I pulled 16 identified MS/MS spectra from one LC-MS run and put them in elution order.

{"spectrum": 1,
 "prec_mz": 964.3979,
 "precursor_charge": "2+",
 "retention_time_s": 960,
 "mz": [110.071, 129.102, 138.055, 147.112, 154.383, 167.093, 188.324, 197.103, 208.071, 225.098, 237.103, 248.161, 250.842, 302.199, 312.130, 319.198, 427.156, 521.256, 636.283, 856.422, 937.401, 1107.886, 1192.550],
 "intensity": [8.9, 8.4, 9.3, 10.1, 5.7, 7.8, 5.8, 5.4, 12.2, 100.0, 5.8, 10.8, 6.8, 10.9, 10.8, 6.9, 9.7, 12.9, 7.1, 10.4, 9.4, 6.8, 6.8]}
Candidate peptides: {"SHSDFAEDTATEDSDATK isolated at M+1": "99%"}
Explained intensity: 66%; Bonds covered: 8 of 17; Organism: Phaeodactylum tricornutum; Neutral mass: 1926.781 Da (M+1 peak)
Peak assignments:
147.112  y1
248.161  y2
319.198  y3
521.256  y5
636.283  y6
225.098  b2
312.130  b3
427.156  b4
129.102  y1-H2O
197.103  a2
110.071  immonium H

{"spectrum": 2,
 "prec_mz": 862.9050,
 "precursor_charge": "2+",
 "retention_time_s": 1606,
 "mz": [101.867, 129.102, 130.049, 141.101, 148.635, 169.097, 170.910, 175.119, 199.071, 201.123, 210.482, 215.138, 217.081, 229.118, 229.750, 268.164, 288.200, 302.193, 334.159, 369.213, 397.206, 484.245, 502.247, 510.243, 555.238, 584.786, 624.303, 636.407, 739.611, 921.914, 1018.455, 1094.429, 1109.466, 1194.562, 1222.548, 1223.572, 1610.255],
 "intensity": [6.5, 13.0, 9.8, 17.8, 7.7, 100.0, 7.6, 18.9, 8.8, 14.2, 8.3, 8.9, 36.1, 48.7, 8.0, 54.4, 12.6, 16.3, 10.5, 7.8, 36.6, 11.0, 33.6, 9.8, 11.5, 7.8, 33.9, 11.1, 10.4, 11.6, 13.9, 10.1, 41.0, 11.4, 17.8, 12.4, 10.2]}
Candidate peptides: {"LTGQSHPNNC(cam)IPAVES isolated at M+1": "85%", "anything else": "15%"}
Explained intensity: 43%; Bonds covered: 5 of 15; Organism: Phaeodactylum tricornutum; Neutral mass: 1723.795 Da (M+1 peak)
Peak assignments:
334.159  y3
502.247  y5
215.138  b2
624.303  b6
1109.466  b10
555.238  b10++
1222.548  b11
217.081  y2-H2O
484.245  y5-H2O
1194.562  a11
268.164  internal-PAV
397.206  internal-PAVE

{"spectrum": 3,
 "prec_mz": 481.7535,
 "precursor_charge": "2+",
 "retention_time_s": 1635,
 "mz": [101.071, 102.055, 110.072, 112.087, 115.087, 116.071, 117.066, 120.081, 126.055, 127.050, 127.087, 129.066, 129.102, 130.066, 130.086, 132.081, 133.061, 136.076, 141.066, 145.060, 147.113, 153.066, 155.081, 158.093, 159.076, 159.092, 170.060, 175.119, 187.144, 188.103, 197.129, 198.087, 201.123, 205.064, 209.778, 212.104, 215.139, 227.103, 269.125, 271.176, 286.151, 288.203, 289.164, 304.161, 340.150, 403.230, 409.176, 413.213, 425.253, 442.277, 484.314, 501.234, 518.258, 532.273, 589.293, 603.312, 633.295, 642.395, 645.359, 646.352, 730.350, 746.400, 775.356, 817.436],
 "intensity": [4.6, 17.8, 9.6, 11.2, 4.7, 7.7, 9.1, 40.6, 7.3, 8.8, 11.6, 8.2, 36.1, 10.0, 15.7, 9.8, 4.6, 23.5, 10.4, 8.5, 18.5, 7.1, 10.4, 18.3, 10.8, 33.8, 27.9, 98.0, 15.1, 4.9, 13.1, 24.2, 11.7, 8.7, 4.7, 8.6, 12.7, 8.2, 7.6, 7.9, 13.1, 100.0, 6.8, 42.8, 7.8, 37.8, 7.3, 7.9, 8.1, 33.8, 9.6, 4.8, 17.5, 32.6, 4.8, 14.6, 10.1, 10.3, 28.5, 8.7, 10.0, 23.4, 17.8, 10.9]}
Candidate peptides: {"GSATLEDLR isolated at M+1": "90%"}
Explained intensity: 41%; Bonds covered: 7 of 8; Neutral mass: 961.492 Da (M+1 peak)
Peak assignments:
175.119  y1
288.203  y2
403.230  y3
532.273  y4
645.359  y5
746.400  y6
817.436  y7
145.060  b2
158.093  y1-NH3
271.176  y2-NH3
127.050  b2-H2O
198.087  b3-H2O
117.066  a2
188.103  a3
102.055  immonium E
112.087  immonium R-NH3

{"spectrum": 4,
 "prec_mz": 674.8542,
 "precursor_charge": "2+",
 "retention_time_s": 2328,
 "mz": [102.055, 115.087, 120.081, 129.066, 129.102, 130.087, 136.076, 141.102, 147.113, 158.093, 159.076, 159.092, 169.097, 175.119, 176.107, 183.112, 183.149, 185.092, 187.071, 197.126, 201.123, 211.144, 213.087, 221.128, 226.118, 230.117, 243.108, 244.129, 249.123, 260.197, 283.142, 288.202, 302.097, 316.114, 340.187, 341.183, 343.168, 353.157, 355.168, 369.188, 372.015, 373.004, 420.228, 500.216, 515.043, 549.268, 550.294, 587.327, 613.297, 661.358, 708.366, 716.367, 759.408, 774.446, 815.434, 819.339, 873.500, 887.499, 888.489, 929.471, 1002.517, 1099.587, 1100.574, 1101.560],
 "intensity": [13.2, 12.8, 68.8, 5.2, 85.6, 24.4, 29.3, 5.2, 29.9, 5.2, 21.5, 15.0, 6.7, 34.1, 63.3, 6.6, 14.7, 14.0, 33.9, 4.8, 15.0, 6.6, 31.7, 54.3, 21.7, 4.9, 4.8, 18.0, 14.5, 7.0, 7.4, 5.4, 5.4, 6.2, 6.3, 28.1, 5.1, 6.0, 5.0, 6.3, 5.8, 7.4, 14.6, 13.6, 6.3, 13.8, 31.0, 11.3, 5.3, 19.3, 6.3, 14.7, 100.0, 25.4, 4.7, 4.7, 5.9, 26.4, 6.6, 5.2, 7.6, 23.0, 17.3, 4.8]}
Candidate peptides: {"FTPDKPLEC(cam)LK isolated at M+1": "99%"}
Explained intensity: 50%; Bonds covered: 8 of 10; Organism: Phaeodactylum tricornutum; Neutral mass: 1347.694 Da (M+1 peak)
Peak assignments:
147.113  y1
260.197  y2
420.228  y3
549.268  y4
759.408  y6
887.499  y7
1002.517  y8
1099.587  y9
550.294  y9++
249.123  b2
129.102  y1-H2O
130.087  y1-NH3
221.128  a2
340.187  internal-PLE
341.183  internal-PDK
500.216  internal-PLEC(cam)
613.297  internal-PLEC(cam)L
102.055  immonium E
120.081  immonium F

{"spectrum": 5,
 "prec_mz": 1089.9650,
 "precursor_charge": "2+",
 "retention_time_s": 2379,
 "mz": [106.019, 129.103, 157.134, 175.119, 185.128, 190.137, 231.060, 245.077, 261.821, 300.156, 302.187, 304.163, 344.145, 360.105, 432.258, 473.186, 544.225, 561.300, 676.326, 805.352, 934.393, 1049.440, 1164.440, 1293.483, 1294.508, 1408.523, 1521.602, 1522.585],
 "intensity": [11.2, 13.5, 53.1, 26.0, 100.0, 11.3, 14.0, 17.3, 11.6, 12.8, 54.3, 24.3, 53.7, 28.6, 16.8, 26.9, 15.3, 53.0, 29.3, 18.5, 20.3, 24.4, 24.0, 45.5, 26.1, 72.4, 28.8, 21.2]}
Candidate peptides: {"LAIDDELDEDDEEDEKER isolated at M+1": "99%"}
Explained intensity: 76%; Bonds covered: 11 of 17; Organism: Phaeodactylum tricornutum; Neutral mass: 2177.915 Da (M+1 peak)
Peak assignments:
175.119  y1
304.163  y2
432.258  y3
561.300  y4
676.326  y5
934.393  y7
1049.440  y8
1293.483  y10
1408.523  y11
1521.602  y12
185.128  b2
157.134  a2
231.060  internal-DD
245.077  internal-DE
300.156  internal-AID
344.145  internal-IDD
360.105  internal-DDE
473.186  internal-IDDE

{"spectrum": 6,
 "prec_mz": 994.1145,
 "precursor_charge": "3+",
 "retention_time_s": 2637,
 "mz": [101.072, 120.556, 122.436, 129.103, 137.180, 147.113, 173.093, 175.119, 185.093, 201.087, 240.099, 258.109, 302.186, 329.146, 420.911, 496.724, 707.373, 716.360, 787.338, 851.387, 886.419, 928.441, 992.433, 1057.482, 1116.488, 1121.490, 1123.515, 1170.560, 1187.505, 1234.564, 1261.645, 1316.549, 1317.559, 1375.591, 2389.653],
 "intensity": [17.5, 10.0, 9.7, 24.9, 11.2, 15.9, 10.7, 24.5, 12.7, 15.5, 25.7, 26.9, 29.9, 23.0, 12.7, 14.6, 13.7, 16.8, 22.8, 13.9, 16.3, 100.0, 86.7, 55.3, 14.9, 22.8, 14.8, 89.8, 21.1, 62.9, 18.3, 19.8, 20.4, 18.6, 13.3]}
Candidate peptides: {"KIDSNDNVDDAEQEAVIEPDEM(ox)VTER isolated at M+3": "90%"}
Explained intensity: 68%; Bonds covered: 9 of 25; Organism: Phaeodactylum tricornutum; Neutral mass: 2979.322 Da (M+3 peak)
Peak assignments:
175.119  y1
992.433  y8
496.724  y8++
1121.490  y9
1234.564  y10
886.419  b8
1116.488  b10
1187.505  b11
1316.549  b12
787.338  b14++
716.360  y6-CH4SO
928.441  y8-CH4SO
1057.482  y9-CH4SO
1170.560  y10-CH4SO
329.146  internal-DNV
101.072  immonium Q
1317.559  b12 isotope

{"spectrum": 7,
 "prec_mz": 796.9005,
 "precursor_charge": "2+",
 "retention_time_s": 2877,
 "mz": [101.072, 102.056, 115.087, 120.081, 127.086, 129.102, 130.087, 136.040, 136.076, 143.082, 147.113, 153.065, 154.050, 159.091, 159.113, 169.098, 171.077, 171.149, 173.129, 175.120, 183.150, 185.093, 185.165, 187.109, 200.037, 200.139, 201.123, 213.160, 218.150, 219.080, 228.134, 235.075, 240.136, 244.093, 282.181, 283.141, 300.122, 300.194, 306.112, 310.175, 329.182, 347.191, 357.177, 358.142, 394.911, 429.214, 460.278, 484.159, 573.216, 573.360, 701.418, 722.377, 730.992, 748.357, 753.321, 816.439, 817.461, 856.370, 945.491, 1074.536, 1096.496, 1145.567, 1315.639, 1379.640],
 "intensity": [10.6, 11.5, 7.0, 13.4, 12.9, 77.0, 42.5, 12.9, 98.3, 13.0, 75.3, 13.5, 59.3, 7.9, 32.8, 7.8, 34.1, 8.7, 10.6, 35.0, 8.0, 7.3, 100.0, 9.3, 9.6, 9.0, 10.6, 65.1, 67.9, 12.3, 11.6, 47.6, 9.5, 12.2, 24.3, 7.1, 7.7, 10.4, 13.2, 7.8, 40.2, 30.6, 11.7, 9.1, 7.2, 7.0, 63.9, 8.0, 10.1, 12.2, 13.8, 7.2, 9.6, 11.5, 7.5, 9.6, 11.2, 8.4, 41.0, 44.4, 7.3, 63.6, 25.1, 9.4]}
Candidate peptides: {"VLSM(ox)AEEDQILEAK isolated at M+1": "99%"}
Explained intensity: 64%; Bonds covered: 12 of 13; Organism: Phaeodactylum tricornutum; Neutral mass: 1591.786 Da (M+1 peak)
Peak assignments:
147.113  y1
218.150  y2
347.191  y3
460.278  y4
573.360  y5
701.418  y6
816.439  y7
945.491  y8
1074.536  y9
1145.567  y10
1379.640  y12
213.160  b2
300.194  b3
129.102  y1-H2O
130.087  y1-NH3
200.139  y2-H2O
201.123  y2-NH3
329.182  y3-H2O
1315.639  y12-CH4SO
282.181  b3-H2O
429.214  b4-H2O
185.165  a2
219.080  internal-M(ox)A
235.075  internal-SM(ox)
244.093  internal-DQ
306.112  internal-SM(ox)A
357.177  internal-DQI
101.072  immonium Q
102.056  immonium E

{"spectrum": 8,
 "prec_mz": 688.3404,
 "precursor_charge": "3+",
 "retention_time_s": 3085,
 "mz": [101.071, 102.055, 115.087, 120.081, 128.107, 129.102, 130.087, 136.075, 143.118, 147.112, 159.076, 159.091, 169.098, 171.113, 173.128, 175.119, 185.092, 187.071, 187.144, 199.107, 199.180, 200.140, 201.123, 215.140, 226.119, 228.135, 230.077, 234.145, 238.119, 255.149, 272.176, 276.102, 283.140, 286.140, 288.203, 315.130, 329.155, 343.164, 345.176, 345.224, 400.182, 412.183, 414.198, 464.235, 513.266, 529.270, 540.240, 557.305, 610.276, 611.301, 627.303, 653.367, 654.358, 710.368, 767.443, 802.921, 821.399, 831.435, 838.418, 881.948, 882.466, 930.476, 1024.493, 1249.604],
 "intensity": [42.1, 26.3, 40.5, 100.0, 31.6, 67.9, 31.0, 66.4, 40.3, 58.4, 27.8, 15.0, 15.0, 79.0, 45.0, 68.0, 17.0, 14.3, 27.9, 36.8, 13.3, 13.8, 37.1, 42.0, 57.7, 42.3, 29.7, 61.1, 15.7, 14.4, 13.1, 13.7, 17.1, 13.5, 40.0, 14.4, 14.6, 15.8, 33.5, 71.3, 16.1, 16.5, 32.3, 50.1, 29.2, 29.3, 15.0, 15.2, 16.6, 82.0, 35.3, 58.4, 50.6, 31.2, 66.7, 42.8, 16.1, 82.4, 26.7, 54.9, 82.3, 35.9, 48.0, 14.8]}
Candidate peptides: {"VADNINVSPQGEQVFTESK isolated at M+1": "99%"}
Explained intensity: 42%; Bonds covered: 12 of 18; Organism: Phaeodactylum tricornutum; Neutral mass: 2061.999 Da (M+1 peak)
Peak assignments:
147.112  y1
234.145  y2
464.235  y4
611.301  y5
710.368  y6
1024.493  y9
1249.604  y11
171.113  b2
286.140  b3
400.182  b4
513.266  b5
627.303  b6
129.102  y1-H2O
130.087  y1-NH3
345.176  y3-H2O
821.399  y7-NH3
610.276  b6-NH3
143.118  a2
283.140  internal-PQG
315.130  internal-QGE
343.164  internal-DNI
412.183  internal-PQGE
414.198  internal-ADNI
540.240  internal-PQGEQ
101.071  immonium Q
102.055  immonium E
120.081  immonium F

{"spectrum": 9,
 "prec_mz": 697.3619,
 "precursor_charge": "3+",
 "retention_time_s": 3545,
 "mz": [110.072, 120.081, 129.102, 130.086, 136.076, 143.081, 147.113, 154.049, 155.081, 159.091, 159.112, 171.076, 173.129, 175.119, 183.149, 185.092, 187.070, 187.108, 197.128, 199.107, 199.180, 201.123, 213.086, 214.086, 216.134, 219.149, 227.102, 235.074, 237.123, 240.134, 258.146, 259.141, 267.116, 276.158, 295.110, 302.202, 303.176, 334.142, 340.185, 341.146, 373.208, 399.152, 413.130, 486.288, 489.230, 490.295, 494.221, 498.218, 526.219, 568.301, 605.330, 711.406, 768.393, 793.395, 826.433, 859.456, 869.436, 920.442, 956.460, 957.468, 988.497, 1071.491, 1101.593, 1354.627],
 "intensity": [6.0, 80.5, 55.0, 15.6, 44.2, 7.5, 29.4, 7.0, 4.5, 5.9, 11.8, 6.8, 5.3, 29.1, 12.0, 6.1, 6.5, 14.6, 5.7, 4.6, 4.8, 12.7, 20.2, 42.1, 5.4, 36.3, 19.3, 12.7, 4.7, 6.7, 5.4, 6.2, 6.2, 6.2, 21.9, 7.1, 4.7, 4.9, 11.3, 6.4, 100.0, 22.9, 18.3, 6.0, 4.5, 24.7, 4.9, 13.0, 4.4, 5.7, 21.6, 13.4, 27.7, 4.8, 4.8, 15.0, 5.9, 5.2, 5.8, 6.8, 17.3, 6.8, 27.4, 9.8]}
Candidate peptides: {"VSM(ox)FDSKPLEIDGPAIPEK isolated at M+1": "90%"}
Explained intensity: 38%; Bonds covered: 8 of 18; Organism: Phaeodactylum tricornutum; Neutral mass: 2089.064 Da (M+1 peak)
Peak assignments:
147.113  y1
276.158  y2
373.208  y3
486.288  y4
711.406  y7
826.433  y8
187.108  b2
334.142  b3
129.102  y1-H2O
130.086  y1-NH3
258.146  y2-H2O
793.395  b15-H2O++
159.112  a2
340.185  internal-PLE
341.146  internal-DGPA
568.301  internal-PLEID
120.081  immonium F

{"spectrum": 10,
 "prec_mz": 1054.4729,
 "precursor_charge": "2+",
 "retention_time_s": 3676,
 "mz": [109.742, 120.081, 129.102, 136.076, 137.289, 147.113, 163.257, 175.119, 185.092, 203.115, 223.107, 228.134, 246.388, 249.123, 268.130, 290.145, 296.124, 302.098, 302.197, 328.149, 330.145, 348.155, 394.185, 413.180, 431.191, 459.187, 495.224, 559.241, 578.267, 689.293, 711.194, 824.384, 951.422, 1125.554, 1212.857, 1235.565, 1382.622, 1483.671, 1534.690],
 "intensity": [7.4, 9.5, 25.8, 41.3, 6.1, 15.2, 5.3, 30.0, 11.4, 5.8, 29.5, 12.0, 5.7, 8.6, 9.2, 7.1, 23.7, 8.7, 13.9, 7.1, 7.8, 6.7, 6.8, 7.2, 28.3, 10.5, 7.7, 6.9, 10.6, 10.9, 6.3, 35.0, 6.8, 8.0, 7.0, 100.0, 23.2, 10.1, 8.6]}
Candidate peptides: {"EPSYFTFPQADNYKEDR isolated at M+1": "90%"}
Explained intensity: 57%; Bonds covered: 6 of 16; Organism: Phaeodactylum tricornutum; Neutral mass: 2106.931 Da (M+1 peak)
Peak assignments:
175.119  y1
290.145  y2
824.384  y6
1235.565  y10
1382.622  y11
1483.671  y12
296.124  b3-H2O
459.187  b4-H2O
951.422  b8-H2O
185.092  internal-PS
249.123  internal-FT
330.145  internal-PSY-H2O
348.155  internal-PSY
495.224  internal-PSYF
120.081  immonium F
136.076  immonium Y

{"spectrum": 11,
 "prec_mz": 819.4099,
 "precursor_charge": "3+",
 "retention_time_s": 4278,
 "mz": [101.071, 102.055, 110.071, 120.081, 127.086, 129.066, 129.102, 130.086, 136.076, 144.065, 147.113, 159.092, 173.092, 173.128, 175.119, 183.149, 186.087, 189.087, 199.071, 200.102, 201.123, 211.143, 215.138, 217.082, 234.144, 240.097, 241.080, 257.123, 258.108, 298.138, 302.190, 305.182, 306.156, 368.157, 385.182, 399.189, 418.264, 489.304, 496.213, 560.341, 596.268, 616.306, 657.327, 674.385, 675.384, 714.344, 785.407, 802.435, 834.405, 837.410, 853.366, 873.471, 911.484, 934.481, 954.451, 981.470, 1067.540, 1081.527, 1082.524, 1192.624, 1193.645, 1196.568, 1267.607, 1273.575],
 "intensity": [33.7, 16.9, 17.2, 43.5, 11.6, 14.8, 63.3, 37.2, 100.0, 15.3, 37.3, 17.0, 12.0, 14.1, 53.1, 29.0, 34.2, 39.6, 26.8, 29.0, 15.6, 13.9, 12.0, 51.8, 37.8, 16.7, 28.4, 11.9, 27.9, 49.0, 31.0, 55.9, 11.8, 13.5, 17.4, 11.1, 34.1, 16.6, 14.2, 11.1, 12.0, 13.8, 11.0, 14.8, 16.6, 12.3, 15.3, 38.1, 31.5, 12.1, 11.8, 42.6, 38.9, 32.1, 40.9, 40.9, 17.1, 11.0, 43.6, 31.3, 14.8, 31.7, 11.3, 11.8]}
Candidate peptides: {"DTVTALSHELEQEQAQNAAIASK isolated at M+2": "98%"}
Explained intensity: 48%; Bonds covered: 13 of 22; Organism: Phaeodactylum tricornutum; Neutral mass: 2455.208 Da (M+2 peak)
Peak assignments:
147.113  y1
234.144  y2
305.182  y3
418.264  y4
489.304  y5
560.341  y6
674.385  y7
802.435  y8
873.471  y9
217.082  b2
954.451  b9
1067.540  b10
1196.568  b11
129.102  y1-H2O
130.086  y1-NH3
201.123  y4-NH3++
785.407  y8-NH3
199.071  b2-H2O
298.138  b3-H2O
399.189  b4-H2O
189.087  a2
257.123  internal-NAA
385.182  internal-AQNA
101.071  immonium Q
102.055  immonium E
110.071  immonium H
675.384  y7 isotope

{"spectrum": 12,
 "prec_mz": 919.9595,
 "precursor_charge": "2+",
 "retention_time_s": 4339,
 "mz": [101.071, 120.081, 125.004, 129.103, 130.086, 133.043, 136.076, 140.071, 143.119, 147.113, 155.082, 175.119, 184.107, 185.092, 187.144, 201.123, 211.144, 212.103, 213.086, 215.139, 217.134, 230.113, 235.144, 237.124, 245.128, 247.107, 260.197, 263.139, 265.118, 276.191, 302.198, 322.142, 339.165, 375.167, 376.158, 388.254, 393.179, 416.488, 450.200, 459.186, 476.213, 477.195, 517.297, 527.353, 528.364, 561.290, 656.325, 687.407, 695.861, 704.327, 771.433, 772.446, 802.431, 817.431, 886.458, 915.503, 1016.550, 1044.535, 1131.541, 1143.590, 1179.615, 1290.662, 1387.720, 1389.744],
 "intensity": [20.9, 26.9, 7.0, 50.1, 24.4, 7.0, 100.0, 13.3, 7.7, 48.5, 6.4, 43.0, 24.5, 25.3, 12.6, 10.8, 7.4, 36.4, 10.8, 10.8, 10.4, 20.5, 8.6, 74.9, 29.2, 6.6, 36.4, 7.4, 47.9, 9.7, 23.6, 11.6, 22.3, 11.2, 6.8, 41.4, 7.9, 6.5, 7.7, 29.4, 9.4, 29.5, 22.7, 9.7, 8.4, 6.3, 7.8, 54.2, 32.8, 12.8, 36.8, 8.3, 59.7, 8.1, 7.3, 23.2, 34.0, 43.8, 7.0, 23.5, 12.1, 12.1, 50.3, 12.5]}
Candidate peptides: {"TYGQPFVGTDSGPELLR isolated at M+2": "99%"}
Explained intensity: 35%; Bonds covered: 9 of 16; Organism: Phaeodactylum tricornutum; Neutral mass: 1837.904 Da (M+2 peak)
Peak assignments:
175.119  y1
771.433  y7
886.458  y8
1044.535  y10
1143.590  y11
1290.662  y12
1387.720  y13
265.118  b2
322.142  b3
450.200  b4
247.107  b2-H2O
237.124  a2
101.071  immonium Q
120.081  immonium F
136.076  immonium Y

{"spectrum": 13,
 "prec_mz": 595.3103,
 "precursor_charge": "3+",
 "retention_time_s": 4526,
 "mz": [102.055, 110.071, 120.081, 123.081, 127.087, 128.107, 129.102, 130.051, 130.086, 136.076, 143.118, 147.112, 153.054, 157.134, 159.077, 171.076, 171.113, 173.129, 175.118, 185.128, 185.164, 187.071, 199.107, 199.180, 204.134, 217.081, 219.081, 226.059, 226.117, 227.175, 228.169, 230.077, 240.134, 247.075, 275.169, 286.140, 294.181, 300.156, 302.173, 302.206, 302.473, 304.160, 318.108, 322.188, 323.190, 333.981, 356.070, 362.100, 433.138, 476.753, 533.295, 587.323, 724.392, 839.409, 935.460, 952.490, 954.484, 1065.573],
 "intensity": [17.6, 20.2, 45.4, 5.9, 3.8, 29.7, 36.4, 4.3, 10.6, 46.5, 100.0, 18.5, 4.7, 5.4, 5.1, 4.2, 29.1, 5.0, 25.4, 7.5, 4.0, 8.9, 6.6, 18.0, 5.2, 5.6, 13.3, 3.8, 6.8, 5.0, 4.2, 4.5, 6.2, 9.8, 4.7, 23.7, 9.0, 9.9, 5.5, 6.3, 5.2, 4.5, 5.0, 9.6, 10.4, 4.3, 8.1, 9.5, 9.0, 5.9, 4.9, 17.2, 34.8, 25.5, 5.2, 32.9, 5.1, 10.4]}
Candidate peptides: {"GLDMDALIIDHAQVNR isolated at M+3": "99%"}
Explained intensity: 55%; Bonds covered: 8 of 15; Neutral mass: 1782.909 Da (M+3 peak)
Peak assignments:
175.118  y1
587.323  y5
724.392  y6
839.409  y7
952.490  y8
476.753  y8++
1065.573  y9
533.295  y9++
171.113  b2
286.140  b3
935.460  y8-NH3
143.118  a2
157.134  internal-AL-CO
159.077  internal-DA-CO
185.128  internal-AL
187.071  internal-DA
199.180  internal-LI-CO
219.081  internal-DM-CO
227.175  internal-LI
247.075  internal-DM
300.156  internal-DAL
362.100  internal-DMD
433.138  internal-DMDA
110.071  immonium H

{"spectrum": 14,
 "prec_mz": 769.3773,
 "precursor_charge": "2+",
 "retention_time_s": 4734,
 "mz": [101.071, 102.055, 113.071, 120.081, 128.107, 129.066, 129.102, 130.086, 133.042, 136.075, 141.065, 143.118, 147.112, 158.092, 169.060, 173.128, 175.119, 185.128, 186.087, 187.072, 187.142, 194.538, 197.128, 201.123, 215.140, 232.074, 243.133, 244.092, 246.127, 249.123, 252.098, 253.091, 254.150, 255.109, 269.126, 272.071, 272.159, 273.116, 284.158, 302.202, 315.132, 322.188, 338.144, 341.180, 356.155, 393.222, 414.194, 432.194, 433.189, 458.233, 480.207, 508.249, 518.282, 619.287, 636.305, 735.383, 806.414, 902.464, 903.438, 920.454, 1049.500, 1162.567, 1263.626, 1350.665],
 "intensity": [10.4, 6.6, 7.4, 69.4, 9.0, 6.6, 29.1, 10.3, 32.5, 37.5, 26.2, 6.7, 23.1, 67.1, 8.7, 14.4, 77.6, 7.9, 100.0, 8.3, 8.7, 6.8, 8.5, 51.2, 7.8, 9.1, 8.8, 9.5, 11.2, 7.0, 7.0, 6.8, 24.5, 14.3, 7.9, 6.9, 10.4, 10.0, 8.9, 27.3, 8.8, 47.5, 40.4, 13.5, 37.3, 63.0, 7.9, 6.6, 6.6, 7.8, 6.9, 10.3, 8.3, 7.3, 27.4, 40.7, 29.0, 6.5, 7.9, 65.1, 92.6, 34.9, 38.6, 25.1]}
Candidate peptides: {"NASTIENAVQDAFR isolated at M+2": "99%"}
Explained intensity: 66%; Bonds covered: 12 of 13; Organism: Phaeodactylum tricornutum; Neutral mass: 1536.740 Da (M+2 peak)
Peak assignments:
175.119  y1
322.188  y2
393.222  y3
508.249  y4
636.305  y5
735.383  y6
806.414  y7
920.454  y8
1049.500  y9
1162.567  y10
1263.626  y11
1350.665  y12
186.087  b2
273.116  b3
619.287  y5-NH3
903.438  y8-NH3
169.060  b2-NH3
255.109  b3-H2O
356.155  b4-H2O
158.092  a2
187.072  internal-DA
187.142  internal-TI-CO
197.128  internal-TI-H2O
215.140  internal-TI
243.133  internal-IE
244.092  internal-EN
315.132  internal-ENA
414.194  internal-ENAV
101.071  immonium Q
102.055  immonium E
120.081  immonium F

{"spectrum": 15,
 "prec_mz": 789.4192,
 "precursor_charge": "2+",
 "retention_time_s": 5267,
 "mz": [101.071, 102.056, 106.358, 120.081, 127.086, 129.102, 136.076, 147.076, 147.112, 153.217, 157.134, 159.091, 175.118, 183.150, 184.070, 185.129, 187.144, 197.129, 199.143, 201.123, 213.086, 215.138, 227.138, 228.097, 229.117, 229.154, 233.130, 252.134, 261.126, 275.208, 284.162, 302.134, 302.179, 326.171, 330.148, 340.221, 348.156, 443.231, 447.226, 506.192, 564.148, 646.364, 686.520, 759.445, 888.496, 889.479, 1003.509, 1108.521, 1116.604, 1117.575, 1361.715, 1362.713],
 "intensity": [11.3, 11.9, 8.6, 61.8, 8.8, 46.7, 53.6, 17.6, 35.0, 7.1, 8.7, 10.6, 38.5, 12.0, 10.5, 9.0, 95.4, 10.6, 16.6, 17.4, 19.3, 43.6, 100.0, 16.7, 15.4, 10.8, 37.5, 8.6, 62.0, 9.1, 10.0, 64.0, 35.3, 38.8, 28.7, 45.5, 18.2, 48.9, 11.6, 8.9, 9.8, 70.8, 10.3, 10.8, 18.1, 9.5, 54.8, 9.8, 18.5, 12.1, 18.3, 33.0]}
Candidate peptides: {"TISSAIDEIPVFQR isolated at M+2": "90%"}
Explained intensity: 36%; Bonds covered: 7 of 13; Organism: Phaeodactylum tricornutum; Neutral mass: 1576.824 Da (M+2 peak)
Peak assignments:
175.118  y1
646.364  y5
759.445  y6
888.496  y7
1003.509  y8
1116.604  y9
1361.715  y12
215.138  b2
197.129  b2-H2O
284.162  b3-H2O
187.144  a2
101.071  immonium Q
102.056  immonium E
120.081  immonium F
1362.713  y12 isotope

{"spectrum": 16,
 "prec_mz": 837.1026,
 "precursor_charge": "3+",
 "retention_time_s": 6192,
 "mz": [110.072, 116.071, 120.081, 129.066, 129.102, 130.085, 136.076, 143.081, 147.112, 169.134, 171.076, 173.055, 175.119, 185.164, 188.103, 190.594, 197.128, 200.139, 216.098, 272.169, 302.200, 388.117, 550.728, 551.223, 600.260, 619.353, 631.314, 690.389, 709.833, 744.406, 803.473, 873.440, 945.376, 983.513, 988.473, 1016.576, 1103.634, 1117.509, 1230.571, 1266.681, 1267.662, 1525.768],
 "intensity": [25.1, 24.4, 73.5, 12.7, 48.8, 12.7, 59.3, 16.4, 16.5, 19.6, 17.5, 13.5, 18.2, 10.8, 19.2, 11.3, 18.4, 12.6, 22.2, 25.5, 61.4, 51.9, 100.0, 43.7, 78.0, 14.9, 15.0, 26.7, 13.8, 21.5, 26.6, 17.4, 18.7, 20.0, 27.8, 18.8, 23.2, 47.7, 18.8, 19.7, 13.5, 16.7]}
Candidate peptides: {"AKDALENQIPVVIEDEIENVNR isolated at M+1": "90%"}
Explained intensity: 14%; Bonds covered: 7 of 21; Organism: Phaeodactylum tricornutum; Neutral mass: 2508.286 Da (M+1 peak)
Peak assignments:
175.119  y1
631.314  y5
873.440  y7
988.473  y8
1117.509  y9
200.139  b2
983.513  b9

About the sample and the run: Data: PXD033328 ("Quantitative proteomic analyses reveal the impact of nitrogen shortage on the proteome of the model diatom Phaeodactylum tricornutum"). Source organism: Phaeodactylum tricornutum. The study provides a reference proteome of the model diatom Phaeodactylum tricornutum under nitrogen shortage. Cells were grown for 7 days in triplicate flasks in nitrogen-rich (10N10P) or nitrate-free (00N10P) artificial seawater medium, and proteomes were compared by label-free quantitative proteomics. Sample conditions: strain: Pt1 CCMP2561; material: cells; time: 7 days. The proteins were cleaved with trypsin. The instrument in this experiment was Q Exactive HF; ions were fragmented by HCD.